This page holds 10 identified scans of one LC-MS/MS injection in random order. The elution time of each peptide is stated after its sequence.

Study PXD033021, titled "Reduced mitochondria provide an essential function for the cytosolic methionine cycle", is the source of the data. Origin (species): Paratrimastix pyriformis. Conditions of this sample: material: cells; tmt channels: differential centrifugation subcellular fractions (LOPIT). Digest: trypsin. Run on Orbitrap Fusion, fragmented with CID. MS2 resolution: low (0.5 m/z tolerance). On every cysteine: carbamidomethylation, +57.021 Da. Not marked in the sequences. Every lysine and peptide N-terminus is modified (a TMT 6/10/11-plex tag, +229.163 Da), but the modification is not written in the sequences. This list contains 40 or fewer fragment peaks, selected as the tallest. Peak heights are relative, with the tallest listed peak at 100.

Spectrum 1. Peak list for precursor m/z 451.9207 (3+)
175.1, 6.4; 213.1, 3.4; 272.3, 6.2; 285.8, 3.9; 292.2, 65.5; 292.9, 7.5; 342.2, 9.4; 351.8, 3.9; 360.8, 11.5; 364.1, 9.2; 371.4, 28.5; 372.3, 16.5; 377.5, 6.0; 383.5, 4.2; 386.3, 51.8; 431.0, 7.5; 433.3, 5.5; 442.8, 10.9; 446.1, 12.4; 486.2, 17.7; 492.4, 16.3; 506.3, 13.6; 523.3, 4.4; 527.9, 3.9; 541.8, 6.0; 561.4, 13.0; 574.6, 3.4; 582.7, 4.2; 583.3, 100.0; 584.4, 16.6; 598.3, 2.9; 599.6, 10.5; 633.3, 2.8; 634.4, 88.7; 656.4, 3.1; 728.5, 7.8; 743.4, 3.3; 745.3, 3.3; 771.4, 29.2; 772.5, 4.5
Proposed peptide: YLQHPDVPR [almost certain, 99%]
Fragment annotation:
- y5+, 583.3
- b3+, 634.4
- y5++, 292.2
- b4++, 386.3
- b4+, 771.4
- y3+, 371.4
- y4+, 486.2
- y5+ isotope, 584.4
- b6++, 492.4
- b2+, 506.3
- prec-H2O+++, 446.1
- y6++, 360.8
- y1+, 175.1
- b7++, 541.8
- b4+ isotope, 772.5
Retention time: 58.5 min

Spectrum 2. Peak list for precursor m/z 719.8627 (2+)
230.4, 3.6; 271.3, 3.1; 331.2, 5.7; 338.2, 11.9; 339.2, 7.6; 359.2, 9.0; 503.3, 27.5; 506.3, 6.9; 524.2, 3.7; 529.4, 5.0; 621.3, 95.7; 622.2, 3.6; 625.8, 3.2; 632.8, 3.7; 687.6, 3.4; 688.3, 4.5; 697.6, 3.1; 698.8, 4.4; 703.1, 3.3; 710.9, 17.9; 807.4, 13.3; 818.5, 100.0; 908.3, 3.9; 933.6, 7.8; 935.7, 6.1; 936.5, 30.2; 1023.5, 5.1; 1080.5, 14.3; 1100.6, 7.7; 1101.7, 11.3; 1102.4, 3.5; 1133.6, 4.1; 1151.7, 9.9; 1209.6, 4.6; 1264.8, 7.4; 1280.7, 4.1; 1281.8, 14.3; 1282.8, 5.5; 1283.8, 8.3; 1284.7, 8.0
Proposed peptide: EFDWESQLR [almost certain, 99%]
Fragment annotation:
- y6+, 818.5
- b3+, 621.3
- b5+, 936.5
- y4+, 503.3
- prec-H2O++, 710.9
- y8+, 1080.5
- b4+, 807.4
- b7+, 1151.7
- b1+, 359.2
- y7+, 933.6
- b8+, 1264.8
- b2+, 506.3
- a1+, 331.2
- b6+, 1023.5
- b7-H2O+, 1133.6
- b3+ isotope, 622.2
- y2-NH3+, 271.3
Retention time: 106.1 min

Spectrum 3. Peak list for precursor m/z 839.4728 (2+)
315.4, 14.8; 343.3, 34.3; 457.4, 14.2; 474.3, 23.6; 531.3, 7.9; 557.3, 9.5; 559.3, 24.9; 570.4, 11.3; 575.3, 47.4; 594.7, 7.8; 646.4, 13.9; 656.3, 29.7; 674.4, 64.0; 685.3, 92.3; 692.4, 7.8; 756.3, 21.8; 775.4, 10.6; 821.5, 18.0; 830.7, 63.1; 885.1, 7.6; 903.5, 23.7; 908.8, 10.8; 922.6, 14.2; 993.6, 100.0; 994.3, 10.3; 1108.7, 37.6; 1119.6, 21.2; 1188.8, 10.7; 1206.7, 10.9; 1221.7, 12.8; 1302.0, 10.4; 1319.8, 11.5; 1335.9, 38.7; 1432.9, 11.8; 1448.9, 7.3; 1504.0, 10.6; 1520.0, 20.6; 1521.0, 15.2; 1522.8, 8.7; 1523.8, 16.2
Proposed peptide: LNLDAFSESIIAR [almost certain, 99%]
Fragment annotation:
- y9+, 993.6
- b4+, 685.3
- prec-H2O++, 830.7
- y12+, 1335.9
- y10+, 1108.7
- b1+, 343.3
- y5+, 559.3
- b6+, 903.5
- b5+, 756.3
- b8+, 1119.6
- a1+, 315.4
- y8+, 922.6
- b2+, 457.4
- y11+, 1221.7
- b11+, 1432.9
- b10+, 1319.8
- b3+, 570.4
- b9+, 1206.7
- b9-H2O+, 1188.8
- y7+, 775.4
- b12+, 1504.0
Retention time: 138.2 min

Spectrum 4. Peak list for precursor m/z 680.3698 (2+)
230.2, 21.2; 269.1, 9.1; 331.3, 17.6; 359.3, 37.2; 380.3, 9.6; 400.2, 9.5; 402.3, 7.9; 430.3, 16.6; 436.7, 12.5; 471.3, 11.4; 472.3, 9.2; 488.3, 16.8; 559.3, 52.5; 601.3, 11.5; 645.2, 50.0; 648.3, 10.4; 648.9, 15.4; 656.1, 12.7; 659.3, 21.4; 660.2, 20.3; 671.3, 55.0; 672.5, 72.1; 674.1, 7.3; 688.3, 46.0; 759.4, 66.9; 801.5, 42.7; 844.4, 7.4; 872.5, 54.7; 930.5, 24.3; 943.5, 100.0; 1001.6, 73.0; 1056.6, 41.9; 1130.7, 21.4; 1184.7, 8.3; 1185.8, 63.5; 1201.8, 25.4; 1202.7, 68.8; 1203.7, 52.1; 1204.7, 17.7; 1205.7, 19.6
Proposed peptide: EAEEALALER [almost certain, 99%]
Fragment annotation:
- b7+, 943.5
- y9+, 1001.6
- y6+, 672.5
- b5+, 759.4
- b9+, 1185.8
- prec-H2O++, 671.3
- b6+, 872.5
- b3+, 559.3
- b4+, 688.3
- y7+, 801.5
- b8+, 1056.6
- b1+, 359.3
- y8+, 930.5
- a1+, 331.3
- y4+, 488.3
- b2+, 430.3
- y5+, 601.3
- y4-NH3+, 471.3
- y3-NH3+, 400.2
- a2+, 402.3
- a6+, 844.4
Retention time: 78.9 min

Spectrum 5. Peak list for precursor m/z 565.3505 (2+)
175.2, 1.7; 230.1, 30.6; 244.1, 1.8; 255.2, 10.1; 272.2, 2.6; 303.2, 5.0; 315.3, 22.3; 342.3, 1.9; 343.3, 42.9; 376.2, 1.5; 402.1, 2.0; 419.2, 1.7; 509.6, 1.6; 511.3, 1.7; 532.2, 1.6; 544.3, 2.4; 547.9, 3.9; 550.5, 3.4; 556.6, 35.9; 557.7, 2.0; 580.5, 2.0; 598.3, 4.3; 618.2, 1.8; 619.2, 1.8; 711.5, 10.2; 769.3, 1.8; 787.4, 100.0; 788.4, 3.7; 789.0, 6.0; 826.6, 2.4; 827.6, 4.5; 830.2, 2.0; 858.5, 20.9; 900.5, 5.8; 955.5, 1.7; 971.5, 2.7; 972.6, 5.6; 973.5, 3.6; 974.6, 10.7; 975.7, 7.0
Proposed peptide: LPASLFPR [almost certain, 99%]
Fragment annotation:
- y7+, 787.4
- b1+, 343.3
- prec-H2O++, 556.6
- a1+, 315.3
- b6+, 858.5
- b5+, 711.5
- y2-NH3+, 255.2
- b4+, 598.3
- y7+ isotope, 788.4
- y2+, 272.2
- y3-NH3+, 402.1
- b4-H2O+, 580.5
- y3+, 419.2
- y1+, 175.2
Retention time: 111.9 min

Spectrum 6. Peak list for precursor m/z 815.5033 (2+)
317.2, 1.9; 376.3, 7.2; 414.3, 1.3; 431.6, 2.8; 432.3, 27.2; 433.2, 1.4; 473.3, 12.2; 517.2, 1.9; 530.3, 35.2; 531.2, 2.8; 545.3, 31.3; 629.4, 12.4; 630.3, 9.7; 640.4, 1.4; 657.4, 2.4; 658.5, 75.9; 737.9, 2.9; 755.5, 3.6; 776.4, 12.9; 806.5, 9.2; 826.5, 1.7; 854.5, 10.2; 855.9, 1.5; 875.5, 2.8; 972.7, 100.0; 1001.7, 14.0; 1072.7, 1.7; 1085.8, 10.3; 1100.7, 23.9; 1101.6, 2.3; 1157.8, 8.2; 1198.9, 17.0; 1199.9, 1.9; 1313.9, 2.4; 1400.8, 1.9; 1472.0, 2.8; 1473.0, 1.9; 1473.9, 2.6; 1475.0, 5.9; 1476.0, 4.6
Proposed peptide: SDLLPVFVGPK [almost certain, 99%]
Fragment annotation:
- y7+, 972.7
- b4+, 658.5
- y3+, 530.3
- b3+, 545.3
- b2+, 432.3
- b8+, 1100.7
- y9+, 1198.9
- b7+, 1001.7
- y5+, 776.4
- y4+, 629.4
- y2+, 473.3
- y8+, 1085.8
- b6+, 854.5
- prec-H2O++, 806.5
- b9+, 1157.8
- y1+, 376.3
- b5+, 755.5
- y6+, 875.5
- y3+ isotope, 531.2
- y10++, 657.4
- y10+, 1313.9
- b8+ isotope, 1101.6
- b1+, 317.2
- y9+ isotope, 1199.9
- b2+ isotope, 433.2
- b4-H2O+, 640.4
Retention time: 133.2 min

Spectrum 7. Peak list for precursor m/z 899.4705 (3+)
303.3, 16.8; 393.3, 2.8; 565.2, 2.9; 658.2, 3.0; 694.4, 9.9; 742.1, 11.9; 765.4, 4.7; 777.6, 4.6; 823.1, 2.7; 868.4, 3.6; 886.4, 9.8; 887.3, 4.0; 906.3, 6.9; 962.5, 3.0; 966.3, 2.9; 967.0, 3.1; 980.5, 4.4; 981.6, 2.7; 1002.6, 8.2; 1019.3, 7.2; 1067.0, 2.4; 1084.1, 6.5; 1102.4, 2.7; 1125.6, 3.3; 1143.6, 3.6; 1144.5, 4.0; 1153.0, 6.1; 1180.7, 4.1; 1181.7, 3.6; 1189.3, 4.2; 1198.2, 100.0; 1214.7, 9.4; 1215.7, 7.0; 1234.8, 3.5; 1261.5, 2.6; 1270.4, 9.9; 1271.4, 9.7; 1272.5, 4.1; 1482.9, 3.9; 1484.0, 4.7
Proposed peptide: YTAEAGGTYAPAAKPEELDQR [almost certain, 99%]
Fragment annotation:
- y2+, 303.3
- y11++, 742.1
- b4+, 694.4
- y7+, 886.4
- b10+, 1214.7
- b16++, 1019.3
- b10+ isotope, 1215.7
- b14++, 906.3
- b5+, 765.4
- y12++, 777.6
- b8+, 980.5
- y7+ isotope, 887.3
- y11+, 1482.9
- b9+, 1143.6
- y7-H2O+, 868.4
- b9-H2O+, 1125.6
- b8-H2O+, 962.5
- b3+, 565.2
- b1+, 393.3
- b8+ isotope, 981.6
- y19++, 1102.4
Retention time: 82.4 min

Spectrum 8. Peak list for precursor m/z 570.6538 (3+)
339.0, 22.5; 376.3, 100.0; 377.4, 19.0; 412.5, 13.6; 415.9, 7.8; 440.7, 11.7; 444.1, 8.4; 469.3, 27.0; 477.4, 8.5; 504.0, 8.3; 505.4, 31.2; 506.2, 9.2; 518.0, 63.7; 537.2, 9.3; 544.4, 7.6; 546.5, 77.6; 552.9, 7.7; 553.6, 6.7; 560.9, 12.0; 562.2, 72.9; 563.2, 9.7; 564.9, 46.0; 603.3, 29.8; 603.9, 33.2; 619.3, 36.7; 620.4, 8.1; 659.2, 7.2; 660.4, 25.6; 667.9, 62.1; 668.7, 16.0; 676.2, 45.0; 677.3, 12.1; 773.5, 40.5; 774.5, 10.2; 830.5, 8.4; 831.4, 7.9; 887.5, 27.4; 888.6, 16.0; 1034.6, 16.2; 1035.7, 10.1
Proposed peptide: MWIIGGFGGGEK [almost certain, 99%]
Fragment annotation:
- y1+, 376.3
- b8++, 546.5
- y3+, 562.2
- b7++, 518.0
- b11++, 667.9
- prec-H2O+++, 564.9
- y5+, 676.2
- b4+, 773.5
- y4+, 619.3
- y2+, 505.4
- b10++, 603.3
- b6+, 887.5
- y8++, 469.3
- b3+, 660.4
- y5++, 339.0
- y1+ isotope, 377.4
- b7+, 1034.6
- b6+ isotope, 888.6
- y6++, 412.5
- y5+ isotope, 677.3
- y7++, 440.7
- b4+ isotope, 774.5
- b7+ isotope, 1035.7
- y3+ isotope, 563.2
- y2+ isotope, 506.2
- b5+, 830.5
- b6++, 444.1
- y4+ isotope, 620.4
- b5++, 415.9
- y3-H2O+, 544.4
Retention time: 134.3 min

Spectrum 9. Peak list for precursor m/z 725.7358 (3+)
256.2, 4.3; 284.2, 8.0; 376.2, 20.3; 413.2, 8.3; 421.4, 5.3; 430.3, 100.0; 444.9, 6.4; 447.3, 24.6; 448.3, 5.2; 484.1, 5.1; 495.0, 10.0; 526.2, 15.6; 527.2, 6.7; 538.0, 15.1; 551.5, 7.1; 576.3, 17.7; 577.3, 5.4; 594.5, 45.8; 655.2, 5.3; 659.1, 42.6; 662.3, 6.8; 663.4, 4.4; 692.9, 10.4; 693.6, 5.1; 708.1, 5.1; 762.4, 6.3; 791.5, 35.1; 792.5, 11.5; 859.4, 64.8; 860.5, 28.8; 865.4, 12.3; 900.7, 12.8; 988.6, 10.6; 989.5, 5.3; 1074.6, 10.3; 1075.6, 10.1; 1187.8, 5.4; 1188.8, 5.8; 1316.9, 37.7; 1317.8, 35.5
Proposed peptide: TLAFEPWLEPWEAK [almost certain, 99%]
Fragment annotation:
- y5++ or y2-NH3+, 430.3
- y5+, 859.4
- b8++, 594.5
- b9++, 659.1
- b9+, 1316.9
- b9+ isotope, 1317.8
- b5+, 791.5
- y5+ isotope, 860.5
- y2+, 447.3
- y1+, 376.2
- y3+, 576.3
- b7++, 538.0
- b13++, 900.7
- b12++, 865.4
- b5+ isotope, 792.5
- y6+, 988.6
- y9++, 692.9
- b7+, 1074.6
- y6++, 495.0
- y7++, 551.5
- b4+, 662.3
- b6++, 444.9
- y4+, 762.4
- y3+ isotope, 577.3
- b8+, 1187.8
- y6+ isotope, 989.5
- y2+ isotope, 448.3
Retention time: 157.2 min

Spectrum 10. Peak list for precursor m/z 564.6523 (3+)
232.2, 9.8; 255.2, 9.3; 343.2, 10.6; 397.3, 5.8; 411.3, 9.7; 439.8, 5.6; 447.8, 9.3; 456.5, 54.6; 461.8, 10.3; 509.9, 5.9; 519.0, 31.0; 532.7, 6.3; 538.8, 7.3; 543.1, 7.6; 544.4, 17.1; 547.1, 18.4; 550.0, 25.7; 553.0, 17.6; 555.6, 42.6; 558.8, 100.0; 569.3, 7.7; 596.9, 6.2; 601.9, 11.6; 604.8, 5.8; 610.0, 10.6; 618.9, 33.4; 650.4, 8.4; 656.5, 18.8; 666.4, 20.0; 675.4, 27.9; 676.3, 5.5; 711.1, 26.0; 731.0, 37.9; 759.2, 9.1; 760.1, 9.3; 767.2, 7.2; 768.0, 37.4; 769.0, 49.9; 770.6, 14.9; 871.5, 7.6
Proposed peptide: RGYSQTNTVIAPR [almost certain, 99%]
Fragment annotation:
- prec-H2O+++, 558.8
- y4+, 456.5
- y5+, 555.6
- b9++, 618.9
- b7++, 519.0
- b10++ or b4-H2O+, 675.4
- b11++, 711.1
- b10-H2O++, 666.4
- y6+, 656.5
- y7+, 770.6
- y3+, 343.2
- b9-H2O++, 610.0
- b6++, 461.8
- b5++, 411.3
- y8+, 871.5
- b7-H2O++, 509.9
Retention time: 48.9 min